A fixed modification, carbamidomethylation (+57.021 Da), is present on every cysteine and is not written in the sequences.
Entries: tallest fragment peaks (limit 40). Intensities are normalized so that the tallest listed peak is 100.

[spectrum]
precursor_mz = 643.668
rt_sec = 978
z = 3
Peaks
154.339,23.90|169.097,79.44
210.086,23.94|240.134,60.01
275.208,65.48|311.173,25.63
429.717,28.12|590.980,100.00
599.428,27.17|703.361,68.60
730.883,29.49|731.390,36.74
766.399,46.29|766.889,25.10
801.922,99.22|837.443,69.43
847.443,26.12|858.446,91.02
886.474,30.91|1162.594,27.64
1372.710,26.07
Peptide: SAPAAAAQVTTEKPSEDKK
Probability: 90%
Alternative assignments: nothing close
Mods: none | Chemical formula: C81H137N23O31 | Calculated mass: 1927.9851 Da | Intensity explained: 70% | Bonds covered: 8 of 18 | Precursor neutral mass: 1927.982 Da | Order not fixed by the main ion series: S1-A2, A7-V9, T10-K13, P14-D17
Interpreted peaks:
m/z 169.097: AP internal
m/z 240.134: APA internal
m/z 275.208: y2
m/z 311.173: APAA internal
m/z 590.980: y17+++
m/z 703.361: y6
m/z 730.883: y13++
m/z 731.390: y13++ iso1
m/z 766.399: y14++
m/z 801.922: y15++
m/z 837.443: y16++
m/z 1162.594: y10

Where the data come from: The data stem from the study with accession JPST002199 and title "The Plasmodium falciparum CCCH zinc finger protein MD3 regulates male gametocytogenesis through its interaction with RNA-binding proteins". Sample details: organism: Plasmodium falciparum. Protease for the digest: trypsin. Fragmented using HCD.